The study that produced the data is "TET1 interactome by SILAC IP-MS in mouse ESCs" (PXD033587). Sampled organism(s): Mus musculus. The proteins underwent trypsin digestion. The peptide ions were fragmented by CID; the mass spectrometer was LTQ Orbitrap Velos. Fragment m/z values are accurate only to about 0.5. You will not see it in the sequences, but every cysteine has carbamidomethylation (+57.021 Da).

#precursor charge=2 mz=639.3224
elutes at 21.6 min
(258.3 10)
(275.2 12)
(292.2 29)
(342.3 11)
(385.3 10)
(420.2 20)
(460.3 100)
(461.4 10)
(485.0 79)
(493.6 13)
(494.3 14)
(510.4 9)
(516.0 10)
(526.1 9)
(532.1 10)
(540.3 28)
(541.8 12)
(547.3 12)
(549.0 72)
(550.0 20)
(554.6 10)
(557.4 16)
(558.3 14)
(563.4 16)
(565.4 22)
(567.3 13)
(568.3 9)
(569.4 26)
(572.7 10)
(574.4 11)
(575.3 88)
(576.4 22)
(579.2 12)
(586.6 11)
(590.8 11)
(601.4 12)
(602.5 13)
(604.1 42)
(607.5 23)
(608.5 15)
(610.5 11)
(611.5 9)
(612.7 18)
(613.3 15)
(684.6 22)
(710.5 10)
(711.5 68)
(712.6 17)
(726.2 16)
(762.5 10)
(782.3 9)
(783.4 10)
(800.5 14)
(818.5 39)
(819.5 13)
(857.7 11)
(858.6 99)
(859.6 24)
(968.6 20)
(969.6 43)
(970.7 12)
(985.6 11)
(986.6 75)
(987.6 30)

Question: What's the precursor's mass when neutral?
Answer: 1276.630 Da; that is (m/z − 1.00728) times 2.

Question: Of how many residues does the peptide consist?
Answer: The peptide is 9 residues long.

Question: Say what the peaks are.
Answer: [(460.3, "y3"), (858.6, "y6"), (575.3, "y4"), (986.6, "y7"), (711.5, "y5"), (818.5, "b6"), (987.6, "y7 iso1"), (292.2, "b2"), (859.6, "y6 iso1"), (576.4, "y4 iso1"), (420.2, "b3"), (968.6, "y7-H2O"), (712.6, "y5 iso1"), (800.5, "b6-H2O"), (819.5, "b6 iso1"), (567.3, "b4"), (275.2, "b2-NH3"), (461.4, "y3 iso1")]

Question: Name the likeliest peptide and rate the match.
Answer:
* YQQFK[Label:13C(6)15N(2)]DFQR[Label:13C(6)15N(4)]	99%

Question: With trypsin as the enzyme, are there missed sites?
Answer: Count: 0.

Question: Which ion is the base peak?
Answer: The ion y3 accounts for m/z 460.3: the last 3 residues (FQR), charge 1+.

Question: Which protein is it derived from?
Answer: ATP-dependent RNA helicase DDX39A (Ddx39a, Q8VDW0), residues 329 to 337; number of other genes with the same peptide: 1.